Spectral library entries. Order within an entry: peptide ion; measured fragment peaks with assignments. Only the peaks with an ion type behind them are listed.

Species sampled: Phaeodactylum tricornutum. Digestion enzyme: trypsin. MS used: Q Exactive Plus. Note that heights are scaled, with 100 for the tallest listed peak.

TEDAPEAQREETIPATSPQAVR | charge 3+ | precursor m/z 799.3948
926.503; 100 y9
990.508; 40 y18(2+)
346.123; 29 b3
758.414; 25 y7
203.102; 22 a2
231.097; 22 b2
463.755; 16 y9(2+)
570.335; 16 y5
829.447; 15 y8
1083.541; 14 y20(2+)
1026.027; 12 y19(2+)
1470.657; 11 b13
1442.672; 11 a13
1357.585; 10 b12
169.097; 10 int. AP
417.159; 9 b4
657.368; 9 y6
1339.573; 8 b12-H2O
454.749; 8 y9-H2O(2+)
175.119; 8 y1
877.459; 6 y16(2+)
328.112; 5 b3-H2O
226.117; 4 int. PQ
227.101; 4 int. PE
1127.492; 4 b10
1256.537; 4 b11
941.985; 4 y17(2+)
185.091; 4 int. SP
1109.482; 3 b10-H2O
389.165; 3 a4
399.149; 3 b4-H2O
270.143; 3 int. PAT
553.307; 3 y5-NH3
982.005; 3 y18-NH3(2+)
213.086; 3 b2-H2O
670.294; 2 b12-H2O(2+)
1039.578; 2 y10
285.670; 2 y5(2+)
1329.585; 1 a12
1140.642; 1 y11
Confidence in the match: very high, 99%

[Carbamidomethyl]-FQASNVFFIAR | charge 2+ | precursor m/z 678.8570
177.102; 100 a1
120.081; 35 imm. F
1024.555; 35 y9
175.118; 20 y1
333.154; 17 b2
953.518; 15 y8
653.377; 9 y5
1152.613; 8 y10
1135.587; 7 y10-NH3
101.071; 6 imm. Q
506.308; 6 y4
866.483; 6 y7
246.155; 6 y2
404.193; 4 b3
359.237; 4 y3
185.128; 4 int. IA
752.437; 3 y6
157.133; 3 int. IA-CO
261.158; 3 int. FI
158.092; 3 y1-NH3
1007.535; 3 y9-NH3
Confidence in the match: high, 85%

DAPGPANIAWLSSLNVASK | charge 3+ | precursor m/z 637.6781
159.091; 100 imm. W
805.438; 76 y8
550.296; 39 int. PGPANI
159.076; 38 a2
437.213; 34 int. PGPAN
807.406; 30 b9
918.524; 28 y9
718.410; 27 y7
305.181; 22 y3
518.291; 19 y5
420.187; 18 b5-H2O
234.144; 17 y2
790.380; 17 b9-NH3
631.382; 16 y6
201.122; 14 int. LS
1104.610; 13 y10
155.081; 13 int. PG
323.171; 13 int. APGP
187.071; 12 b2
283.141; 12 int. PAN
147.112; 11 y1
402.198; 10 int. SSLN
736.359; 9 b8
404.250; 6 y4
173.129; 6 int. LS-CO
258.122; 5 int. AW
396.224; 5 int. PANI
501.264; 5 y5-NH3
228.134; 5 int. NI
214.118; 5 int. NV
315.165; 4 int. SLN
185.128; 4 int. IA
186.123; 4 int. NV-CO
900.510; 4 y9-H2O
200.141; 4 int. NI-CO
Confidence in the match: high, 90%